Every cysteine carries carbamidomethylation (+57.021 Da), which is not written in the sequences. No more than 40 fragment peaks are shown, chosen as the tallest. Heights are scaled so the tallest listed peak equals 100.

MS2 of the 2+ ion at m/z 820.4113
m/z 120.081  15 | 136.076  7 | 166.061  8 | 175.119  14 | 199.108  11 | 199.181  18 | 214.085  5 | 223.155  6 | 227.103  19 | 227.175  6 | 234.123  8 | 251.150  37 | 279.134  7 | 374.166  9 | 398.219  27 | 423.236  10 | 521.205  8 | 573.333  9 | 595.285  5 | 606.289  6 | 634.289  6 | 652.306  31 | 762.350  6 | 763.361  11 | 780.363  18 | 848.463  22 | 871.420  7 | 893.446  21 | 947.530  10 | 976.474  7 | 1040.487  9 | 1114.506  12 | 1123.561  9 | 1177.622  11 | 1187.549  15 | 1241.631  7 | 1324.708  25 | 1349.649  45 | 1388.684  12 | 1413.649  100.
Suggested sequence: IIPEFM[Oxidation]LQGGDFTR - very strong, 99%
PTMs: oxidation on M6
Precursor mass error: +0.3 ppm
Explained intensity: 59%
Bonds covered: 9 of 13
Protein match: Peptidyl-prolyl cis-trans isomerase (SMACR_01404, A0A8S8ZUD7)
Residues: 111-124
Protein's organism: Sordaria macrospora
Precursor neutral mass: 1638.808 Da
Annotation:
- 120.08: immonium F
- 175.12: y1
- 199.11: int. PE-CO
- 199.18: a2
- 227.10: int. PE
- 227.18: b2
- 423.24: y3
- 521.21: int. PEFM[Oxidation]
- 595.29: y5
- 634.29: y6-H2O
- 652.31: y6
- 762.35: y7-H2O
- 780.36: y7
- 893.45: y8
- 1040.49: y9
- 1123.56: y10-CH4SO
- 1187.55: y10
- 1349.65: y12-CH4SO
- 1413.65: y12

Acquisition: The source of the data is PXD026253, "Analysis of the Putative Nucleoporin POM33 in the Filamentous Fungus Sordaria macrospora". In terms of species, the sample is from Sordaria macrospora. Conditions of this sample: material: mycelium; medium: biomalt maize medium (BMM), liquid; time: 3 days growth; extract: anti-TagRFP-T pulldown, in-gel tryptic digest. Digested with trypsin. MS/MS acquired on Q Exactive HF. Where isotope peaks gave a fragment's charge, it was converted to its singly charged m/z.